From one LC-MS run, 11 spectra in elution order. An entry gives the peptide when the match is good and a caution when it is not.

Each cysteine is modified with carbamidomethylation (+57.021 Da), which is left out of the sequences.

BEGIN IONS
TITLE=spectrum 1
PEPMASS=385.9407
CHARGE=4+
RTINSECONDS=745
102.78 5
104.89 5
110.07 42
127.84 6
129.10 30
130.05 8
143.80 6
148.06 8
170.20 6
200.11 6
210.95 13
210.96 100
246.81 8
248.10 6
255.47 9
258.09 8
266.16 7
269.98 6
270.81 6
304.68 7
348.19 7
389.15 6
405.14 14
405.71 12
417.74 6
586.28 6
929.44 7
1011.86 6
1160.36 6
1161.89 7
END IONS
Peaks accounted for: 110.07 is immonium H; 130.05 is y1-H2O; 148.06 is y1; 266.16 is b2; 270.81 is b7^3+; 304.68 is b5^2+; 348.19 is b6^2+; 405.14 is y3; 405.71 is b7^2+
Assignment: HKVDKSDPTKPCE (0.90)
Elemental formula: C64H105N19O23S
Share of listed intensity explained: 30%
Backbone bonds with an ion: 6 of 12
Measured neutral mass: 1539.734 Da

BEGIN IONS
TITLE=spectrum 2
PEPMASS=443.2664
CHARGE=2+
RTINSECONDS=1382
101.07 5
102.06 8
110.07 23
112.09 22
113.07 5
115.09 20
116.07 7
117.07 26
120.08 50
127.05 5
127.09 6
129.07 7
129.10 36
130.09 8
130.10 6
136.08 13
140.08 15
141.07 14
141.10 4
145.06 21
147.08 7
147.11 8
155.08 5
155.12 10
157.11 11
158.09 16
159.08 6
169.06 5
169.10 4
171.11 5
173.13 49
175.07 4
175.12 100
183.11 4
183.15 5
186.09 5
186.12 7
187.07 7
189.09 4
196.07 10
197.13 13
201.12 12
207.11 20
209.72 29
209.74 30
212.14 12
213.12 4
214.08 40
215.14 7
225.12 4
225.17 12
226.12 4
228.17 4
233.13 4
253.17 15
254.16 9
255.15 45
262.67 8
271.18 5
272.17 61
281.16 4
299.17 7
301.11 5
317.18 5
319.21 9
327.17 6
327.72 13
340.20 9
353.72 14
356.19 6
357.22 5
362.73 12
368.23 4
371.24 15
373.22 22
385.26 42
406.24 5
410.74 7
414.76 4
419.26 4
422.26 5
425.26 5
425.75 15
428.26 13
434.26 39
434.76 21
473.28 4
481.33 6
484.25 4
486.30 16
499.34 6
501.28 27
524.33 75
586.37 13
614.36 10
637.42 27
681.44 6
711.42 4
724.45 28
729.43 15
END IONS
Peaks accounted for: 112.09 is immonium R-NH3; 117.07 is a2; 127.05 is b2-H2O; 145.06 is b2; 147.08 is int(SS-CO); 157.11 is y1-H2O; 158.09 is y1-NH3; 173.13 is int(SI-CO); 175.07 is int(SS); 175.12 is y1; 183.11 is int(SI-H2O); 201.12 is int(SI); 214.08 is b3-H2O; 254.16 is y2-H2O; 255.15 is y2-NH3; 262.67 is y4-NH3^2+; 271.18 is y4^2+; 272.17 is y2; 299.17 is b6-NH3^2+; 319.21 is y5-NH3^2+; 327.17 is b4-H2O; 327.72 is y5^2+; 357.22 is int(SIR); 362.73 is y6-NH3^2+; 368.23 is y3-NH3; 371.24 is y6^2+; 385.26 is y3; 406.24 is y7-NH3^2+; 414.76 is y7^2+; 434.26 is p-H2O^2+; 434.76 is p-NH3^2+; 473.28 is a5; 484.25 is b5-NH3; 501.28 is b5; 524.33 is y4-NH3; 586.37 is a6; 614.36 is b6; 637.42 is y5-NH3; 711.42 is b7; 724.45 is y6-NH3
Assignment: GSSIRIPR (0.90)
Elemental formula: C37H68N14O11
Share of listed intensity explained: 57%
Backbone bonds with an ion: 7 of 7
Measured neutral mass: 884.518 Da

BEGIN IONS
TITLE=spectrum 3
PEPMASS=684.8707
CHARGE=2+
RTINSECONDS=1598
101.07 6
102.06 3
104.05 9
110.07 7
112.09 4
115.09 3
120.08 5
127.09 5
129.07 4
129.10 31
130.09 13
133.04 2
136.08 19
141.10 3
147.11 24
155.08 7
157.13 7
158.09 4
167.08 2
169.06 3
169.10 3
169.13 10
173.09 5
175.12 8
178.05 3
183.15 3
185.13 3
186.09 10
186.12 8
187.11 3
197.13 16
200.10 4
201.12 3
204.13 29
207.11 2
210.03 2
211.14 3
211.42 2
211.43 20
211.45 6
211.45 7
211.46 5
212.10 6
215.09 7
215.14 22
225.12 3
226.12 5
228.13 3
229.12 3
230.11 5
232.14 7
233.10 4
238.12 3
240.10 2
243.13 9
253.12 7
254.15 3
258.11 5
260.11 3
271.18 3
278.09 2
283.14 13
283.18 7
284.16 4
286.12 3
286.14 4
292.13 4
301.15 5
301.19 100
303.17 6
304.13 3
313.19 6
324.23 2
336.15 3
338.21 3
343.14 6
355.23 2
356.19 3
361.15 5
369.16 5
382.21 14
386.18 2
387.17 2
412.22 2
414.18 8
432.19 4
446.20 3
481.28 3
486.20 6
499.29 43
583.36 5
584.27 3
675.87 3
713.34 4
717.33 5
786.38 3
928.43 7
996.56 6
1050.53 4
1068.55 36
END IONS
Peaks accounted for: 102.06 is a1; 112.09 is immonium R-NH3; 129.10 is y1-H2O; 130.09 is y1-NH3; 133.04 is immonium C(cam); 147.11 is y1; 186.12 is y2-H2O; 187.11 is y2-NH3; 204.13 is y2; 215.14 is a2; 225.12 is b2-H2O; 243.13 is b2; 283.18 is y3-H2O; 284.16 is y3-NH3; 301.19 is y3; 338.21 is b3-H2O; 486.20 is int(PICD); 583.36 is b5; 675.87 is p-H2O^2+; 786.38 is y7; 1050.53 is b9-H2O; 1068.55 is b9
Assignment: ELIARPICDPGK (0.70)
Measured neutral mass: 1367.727 Da

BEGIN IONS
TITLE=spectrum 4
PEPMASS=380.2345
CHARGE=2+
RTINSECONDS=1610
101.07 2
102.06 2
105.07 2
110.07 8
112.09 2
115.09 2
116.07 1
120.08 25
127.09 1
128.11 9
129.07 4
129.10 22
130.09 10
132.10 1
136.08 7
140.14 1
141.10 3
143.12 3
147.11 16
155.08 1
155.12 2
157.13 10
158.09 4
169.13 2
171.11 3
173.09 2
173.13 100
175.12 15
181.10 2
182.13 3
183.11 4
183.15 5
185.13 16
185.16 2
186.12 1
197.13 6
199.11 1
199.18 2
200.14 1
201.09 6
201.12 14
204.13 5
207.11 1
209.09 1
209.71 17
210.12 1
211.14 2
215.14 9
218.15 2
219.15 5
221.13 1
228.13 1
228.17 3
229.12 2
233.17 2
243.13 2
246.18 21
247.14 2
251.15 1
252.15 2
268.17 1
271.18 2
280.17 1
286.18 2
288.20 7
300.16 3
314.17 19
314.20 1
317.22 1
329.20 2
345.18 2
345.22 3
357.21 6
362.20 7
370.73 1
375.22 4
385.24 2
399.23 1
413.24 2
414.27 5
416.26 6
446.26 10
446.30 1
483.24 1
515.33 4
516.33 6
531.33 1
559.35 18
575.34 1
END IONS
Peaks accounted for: 102.06 is immonium E; 129.10 is y1-H2O; 130.09 is y1-NH3; 147.11 is y1; 173.13 is a2; 183.11 is b2-H2O; 201.12 is b2; 228.17 is y2-H2O; 246.18 is y2; 300.16 is int(AEV); 314.17 is int(IAE); 357.21 is y3-H2O; 375.22 is y3; 385.24 is b4; 413.24 is int(IAEV); 446.26 is y4; 559.35 is y5
Assignment: SIIAEVK (0.80)
Measured neutral mass: 758.454 Da

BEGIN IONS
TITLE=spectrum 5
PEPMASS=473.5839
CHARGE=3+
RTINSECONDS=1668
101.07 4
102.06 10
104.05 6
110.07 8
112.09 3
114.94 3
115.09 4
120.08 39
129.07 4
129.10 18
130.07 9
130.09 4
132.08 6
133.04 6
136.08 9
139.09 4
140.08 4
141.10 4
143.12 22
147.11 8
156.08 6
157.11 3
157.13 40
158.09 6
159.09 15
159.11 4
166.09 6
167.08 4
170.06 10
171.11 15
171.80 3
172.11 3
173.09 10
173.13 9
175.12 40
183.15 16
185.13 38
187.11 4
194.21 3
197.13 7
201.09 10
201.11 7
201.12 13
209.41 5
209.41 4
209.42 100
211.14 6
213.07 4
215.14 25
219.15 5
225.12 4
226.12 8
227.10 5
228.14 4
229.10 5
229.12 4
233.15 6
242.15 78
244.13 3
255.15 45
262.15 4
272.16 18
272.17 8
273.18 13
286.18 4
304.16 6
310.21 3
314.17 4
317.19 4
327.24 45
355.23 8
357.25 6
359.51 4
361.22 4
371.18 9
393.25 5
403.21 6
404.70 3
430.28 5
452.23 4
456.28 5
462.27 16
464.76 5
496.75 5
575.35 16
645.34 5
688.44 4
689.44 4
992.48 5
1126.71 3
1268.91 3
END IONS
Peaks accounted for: 102.06 is immonium E; 112.09 is immonium R-NH3; 120.08 is immonium F; 157.11 is y1-H2O; 157.13 is a2; 158.09 is y1-NH3; 175.12 is y1; 185.13 is b2; 286.18 is a3; 314.17 is b3; 403.21 is y3; 452.23 is y7-H2O^2+; 496.75 is y8^2+; 645.34 is y5
Assignment: LAEIAEFNKNNR (0.45)
Measured neutral mass: 1417.730 Da

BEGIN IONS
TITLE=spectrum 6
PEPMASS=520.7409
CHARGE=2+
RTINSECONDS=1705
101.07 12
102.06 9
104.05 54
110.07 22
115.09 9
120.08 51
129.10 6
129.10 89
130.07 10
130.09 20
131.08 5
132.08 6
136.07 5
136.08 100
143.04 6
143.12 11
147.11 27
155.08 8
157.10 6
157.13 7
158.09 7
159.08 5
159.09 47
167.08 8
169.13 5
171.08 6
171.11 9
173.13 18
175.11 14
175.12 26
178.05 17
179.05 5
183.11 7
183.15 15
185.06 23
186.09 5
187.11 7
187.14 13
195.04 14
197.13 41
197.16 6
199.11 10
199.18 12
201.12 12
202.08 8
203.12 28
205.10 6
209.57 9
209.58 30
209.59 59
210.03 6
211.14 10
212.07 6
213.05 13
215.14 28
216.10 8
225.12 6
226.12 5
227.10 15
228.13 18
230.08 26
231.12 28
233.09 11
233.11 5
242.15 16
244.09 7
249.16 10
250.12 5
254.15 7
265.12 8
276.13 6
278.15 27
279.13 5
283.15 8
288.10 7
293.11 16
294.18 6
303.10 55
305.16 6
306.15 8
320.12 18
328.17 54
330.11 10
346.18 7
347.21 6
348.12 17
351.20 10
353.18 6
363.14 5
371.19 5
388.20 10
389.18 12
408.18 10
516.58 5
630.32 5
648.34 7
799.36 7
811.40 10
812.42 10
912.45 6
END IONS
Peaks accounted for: 101.07 is immonium Q; 102.06 is immonium E; 104.05 is immonium M; 129.10 is y1-H2O; 130.09 is y1-NH3; 136.08 is immonium Y; 147.11 is y1; 202.08 is a2; 212.07 is b2-H2O; 213.05 is b2-NH3; 230.08 is b2; 278.15 is y2; 353.18 is int(ELQ-H2O); 371.19 is int(ELQ); 388.20 is y3-H2O; 389.18 is y3-NH3; 630.32 is y5-H2O; 648.34 is y5; 811.40 is y6
Assignment: DNYELQMK (0.65)
Measured neutral mass: 1039.467 Da

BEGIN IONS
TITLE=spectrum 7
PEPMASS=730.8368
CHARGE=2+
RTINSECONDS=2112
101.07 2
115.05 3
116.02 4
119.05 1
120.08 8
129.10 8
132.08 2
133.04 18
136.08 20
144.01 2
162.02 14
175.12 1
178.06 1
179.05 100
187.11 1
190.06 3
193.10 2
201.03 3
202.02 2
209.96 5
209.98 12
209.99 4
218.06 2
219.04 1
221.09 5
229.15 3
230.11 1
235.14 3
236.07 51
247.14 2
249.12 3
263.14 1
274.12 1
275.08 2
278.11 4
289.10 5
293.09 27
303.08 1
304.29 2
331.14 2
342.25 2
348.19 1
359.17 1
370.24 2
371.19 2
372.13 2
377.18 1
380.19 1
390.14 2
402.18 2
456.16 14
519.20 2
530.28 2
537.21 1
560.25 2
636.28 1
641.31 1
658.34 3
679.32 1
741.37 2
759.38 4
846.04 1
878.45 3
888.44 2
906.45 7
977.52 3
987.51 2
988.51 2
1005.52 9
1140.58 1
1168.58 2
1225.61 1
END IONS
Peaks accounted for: nothing assigned
Assignment: unknown
Measured neutral mass: 1459.659 Da

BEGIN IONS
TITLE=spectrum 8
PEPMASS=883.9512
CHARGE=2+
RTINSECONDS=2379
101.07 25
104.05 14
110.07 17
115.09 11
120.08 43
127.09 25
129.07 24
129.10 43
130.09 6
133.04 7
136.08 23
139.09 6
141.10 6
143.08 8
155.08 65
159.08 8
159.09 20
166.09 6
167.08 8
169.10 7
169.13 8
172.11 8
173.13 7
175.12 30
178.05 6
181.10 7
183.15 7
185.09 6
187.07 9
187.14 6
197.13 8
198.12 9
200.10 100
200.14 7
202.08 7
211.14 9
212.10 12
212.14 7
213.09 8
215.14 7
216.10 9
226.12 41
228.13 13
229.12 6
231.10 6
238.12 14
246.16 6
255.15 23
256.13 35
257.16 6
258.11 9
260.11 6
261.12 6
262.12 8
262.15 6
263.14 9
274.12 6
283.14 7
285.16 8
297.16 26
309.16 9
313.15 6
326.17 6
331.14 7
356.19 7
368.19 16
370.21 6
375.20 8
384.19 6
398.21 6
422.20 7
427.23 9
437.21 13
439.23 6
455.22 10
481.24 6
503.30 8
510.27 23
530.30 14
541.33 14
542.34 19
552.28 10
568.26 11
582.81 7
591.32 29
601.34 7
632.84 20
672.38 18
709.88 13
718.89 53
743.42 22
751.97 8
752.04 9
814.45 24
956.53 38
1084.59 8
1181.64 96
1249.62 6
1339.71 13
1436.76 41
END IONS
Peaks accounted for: nothing assigned
Assignment: no confident match
Measured neutral mass: 1765.888 Da

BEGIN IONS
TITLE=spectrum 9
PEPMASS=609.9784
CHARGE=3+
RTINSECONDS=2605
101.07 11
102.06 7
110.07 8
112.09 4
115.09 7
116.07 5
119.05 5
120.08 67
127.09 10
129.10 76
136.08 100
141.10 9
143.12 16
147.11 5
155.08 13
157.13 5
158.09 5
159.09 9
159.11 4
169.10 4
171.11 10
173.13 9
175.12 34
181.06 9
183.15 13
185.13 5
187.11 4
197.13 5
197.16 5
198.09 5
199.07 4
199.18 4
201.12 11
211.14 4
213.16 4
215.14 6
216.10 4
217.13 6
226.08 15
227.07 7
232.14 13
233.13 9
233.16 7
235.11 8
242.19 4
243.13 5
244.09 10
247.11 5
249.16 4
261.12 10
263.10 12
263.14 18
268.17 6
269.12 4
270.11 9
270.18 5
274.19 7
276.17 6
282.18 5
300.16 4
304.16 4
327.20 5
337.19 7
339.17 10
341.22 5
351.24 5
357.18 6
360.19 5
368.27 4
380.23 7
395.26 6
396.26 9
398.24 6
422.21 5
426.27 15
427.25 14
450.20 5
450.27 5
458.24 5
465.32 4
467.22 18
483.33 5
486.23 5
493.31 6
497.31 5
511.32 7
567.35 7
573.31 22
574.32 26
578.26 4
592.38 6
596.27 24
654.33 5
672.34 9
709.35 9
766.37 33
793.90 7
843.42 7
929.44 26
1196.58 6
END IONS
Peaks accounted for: 101.07 is a1; 102.06 is immonium E; 112.09 is immonium R-NH3; 120.08 is immonium F; 136.08 is immonium Y; 158.09 is y1-NH3; 175.12 is y1; 216.10 is a2; 226.08 is b2-H2O; 227.07 is b2-NH3; 244.09 is b2; 268.17 is int(GPI); 300.16 is int(GIE); 304.16 is y2; 339.17 is b3-H2O; 357.18 is b3; 396.26 is int(KGPI); 450.20 is y3-NH3; 467.22 is y3; 486.23 is b4-H2O; 578.26 is y4-H2O; 596.27 is y4; 672.34 is b6-NH3; 709.35 is y5; 766.37 is y6; 929.44 is y7; 1196.58 is y10
Assignment: QDLFKGPIYGIEYER (0.99)
Elemental formula: C85H126N20O25
Share of listed intensity explained: 42%
Backbone bonds with an ion: 10 of 14
Measured neutral mass: 1826.913 Da

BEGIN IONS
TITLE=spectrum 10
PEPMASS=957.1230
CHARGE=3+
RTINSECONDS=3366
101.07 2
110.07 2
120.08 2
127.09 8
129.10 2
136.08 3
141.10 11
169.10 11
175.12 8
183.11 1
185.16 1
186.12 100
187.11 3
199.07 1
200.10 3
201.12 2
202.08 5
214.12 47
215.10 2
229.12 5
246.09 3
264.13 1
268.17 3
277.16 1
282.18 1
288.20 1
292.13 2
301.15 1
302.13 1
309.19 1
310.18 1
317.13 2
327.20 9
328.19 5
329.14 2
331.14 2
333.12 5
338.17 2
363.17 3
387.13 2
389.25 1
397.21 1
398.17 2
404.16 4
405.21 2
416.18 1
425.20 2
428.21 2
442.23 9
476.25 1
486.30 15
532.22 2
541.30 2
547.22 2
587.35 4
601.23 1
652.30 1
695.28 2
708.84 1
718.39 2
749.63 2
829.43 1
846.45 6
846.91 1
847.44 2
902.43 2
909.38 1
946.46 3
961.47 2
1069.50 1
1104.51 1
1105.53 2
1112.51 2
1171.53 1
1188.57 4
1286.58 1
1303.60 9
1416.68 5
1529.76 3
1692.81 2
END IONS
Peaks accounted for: nothing assigned
Assignment: none found
Measured neutral mass: 2868.347 Da

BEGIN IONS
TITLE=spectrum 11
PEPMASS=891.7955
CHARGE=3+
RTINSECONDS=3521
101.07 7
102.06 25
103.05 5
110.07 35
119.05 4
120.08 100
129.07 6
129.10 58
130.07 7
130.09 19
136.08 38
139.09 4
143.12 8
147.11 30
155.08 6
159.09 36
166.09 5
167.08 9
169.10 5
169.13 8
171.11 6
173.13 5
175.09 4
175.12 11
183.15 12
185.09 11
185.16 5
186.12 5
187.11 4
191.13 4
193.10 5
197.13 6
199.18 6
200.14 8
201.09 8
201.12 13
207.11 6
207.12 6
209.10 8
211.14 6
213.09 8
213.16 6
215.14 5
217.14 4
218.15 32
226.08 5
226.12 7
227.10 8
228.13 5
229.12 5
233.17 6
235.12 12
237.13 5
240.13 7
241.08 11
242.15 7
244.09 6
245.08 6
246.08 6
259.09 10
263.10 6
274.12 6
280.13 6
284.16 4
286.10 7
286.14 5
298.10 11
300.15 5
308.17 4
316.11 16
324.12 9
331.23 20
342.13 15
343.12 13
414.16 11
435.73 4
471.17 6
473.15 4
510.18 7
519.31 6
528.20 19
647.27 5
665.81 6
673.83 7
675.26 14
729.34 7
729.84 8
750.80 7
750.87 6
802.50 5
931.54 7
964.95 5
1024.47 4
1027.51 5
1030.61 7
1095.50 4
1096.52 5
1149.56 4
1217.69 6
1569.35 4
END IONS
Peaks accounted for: 101.07 is immonium Q; 102.06 is immonium E; 110.07 is immonium H; 120.08 is immonium F; 129.10 is y1-H2O; 130.09 is y1-NH3; 143.12 is int(GL-CO); 147.11 is y1; 159.09 is immonium W; 169.10 is int(AP); 171.11 is int(GL); 185.09 is a2; 185.16 is int(LV-CO); 197.13 is int(LT-H2O); 200.14 is y2-H2O; 201.12 is y2-NH3; 207.12 is int(PH-CO); 209.10 is int(HA); 213.09 is b2; 213.16 is int(LV); 215.14 is int(LT); 218.15 is y2; 229.12 is int(VE); 235.12 is int(PH); 237.13 is int(VH); 241.08 is int(EE-H2O); 259.09 is int(EE); 286.14 is int(VEG); 298.10 is int(EEG-H2O); 300.15 is int(EGL); 308.17 is int(VHA); 316.11 is int(EEG); 324.12 is b3-H2O; 331.23 is y3; 342.13 is b3; 471.17 is b4; 510.18 is b5-H2O; 528.20 is b5; 647.27 is a6; 675.26 is b6; 729.34 is b13^2+; 729.84 is b13^2+ isotope; 802.50 is y8; 931.54 is y9; 964.95 is b17^2+; 1024.47 is b9; 1030.61 is y10; 1095.50 is b10
Assignment: [Gln->pyro-Glu]-QTEEGFLVHAPHQWVEGLTTVLAK (0.99)
Elemental formula: C123H185N31O36
Share of listed intensity explained: 65%
Backbone bonds with an ion: 15 of 23
Measured neutral mass: 2672.365 Da

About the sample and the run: Biological source: Macrostomum lignano. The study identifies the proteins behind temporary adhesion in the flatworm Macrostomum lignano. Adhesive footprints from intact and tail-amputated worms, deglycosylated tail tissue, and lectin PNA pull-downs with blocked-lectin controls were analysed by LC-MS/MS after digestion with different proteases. Sample conditions: strain: DV1. Digestion protease: trypsin. The measurements used Q Exactive as the mass spectrometer and HCD for fragmentation.